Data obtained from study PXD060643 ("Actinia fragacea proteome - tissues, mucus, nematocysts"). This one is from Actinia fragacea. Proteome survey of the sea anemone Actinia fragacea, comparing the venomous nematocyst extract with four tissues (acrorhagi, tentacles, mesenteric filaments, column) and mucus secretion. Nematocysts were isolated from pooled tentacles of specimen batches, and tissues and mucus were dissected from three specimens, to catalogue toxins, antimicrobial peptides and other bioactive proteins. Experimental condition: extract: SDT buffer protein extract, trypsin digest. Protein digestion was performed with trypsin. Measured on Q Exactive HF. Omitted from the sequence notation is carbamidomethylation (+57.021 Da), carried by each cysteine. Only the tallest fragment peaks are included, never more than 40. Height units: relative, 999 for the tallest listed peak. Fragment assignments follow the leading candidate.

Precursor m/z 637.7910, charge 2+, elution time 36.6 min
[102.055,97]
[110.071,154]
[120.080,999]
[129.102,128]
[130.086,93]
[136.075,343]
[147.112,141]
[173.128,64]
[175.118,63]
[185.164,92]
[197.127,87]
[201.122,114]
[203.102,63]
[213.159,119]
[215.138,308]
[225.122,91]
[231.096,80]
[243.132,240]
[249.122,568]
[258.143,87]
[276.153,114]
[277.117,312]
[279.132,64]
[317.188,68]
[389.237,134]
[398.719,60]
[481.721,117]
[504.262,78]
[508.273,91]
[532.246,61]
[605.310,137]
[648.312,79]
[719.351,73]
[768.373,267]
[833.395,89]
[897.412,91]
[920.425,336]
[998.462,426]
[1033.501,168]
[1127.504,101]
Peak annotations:
120.080,F immonium
249.122,a2
998.462,y8
136.075,Y immonium
277.117,b2
215.138,internal-LE-CO
768.373,y6
243.132,internal-LE
147.112,y1
605.310,y5
389.237,y3
129.102,y1-H2O
276.153,y2
1127.504,y9
102.055,E immonium
130.086,y1-NH3
897.412,y7
225.122,internal-LE-H2O
258.143,y2-H2O
231.096,internal-ET
504.262,y4
203.102,internal-ET-CO
ID: FETEYTDLEK [firm, 99%]
Modified residues: none | Formula: C57H83N11O22 | Theoretical neutral mass: 1273.5714 Da | Error: -3.1 ppm | Intensity explained: 72% | Backbone bonds with an ion: 9 of 9 | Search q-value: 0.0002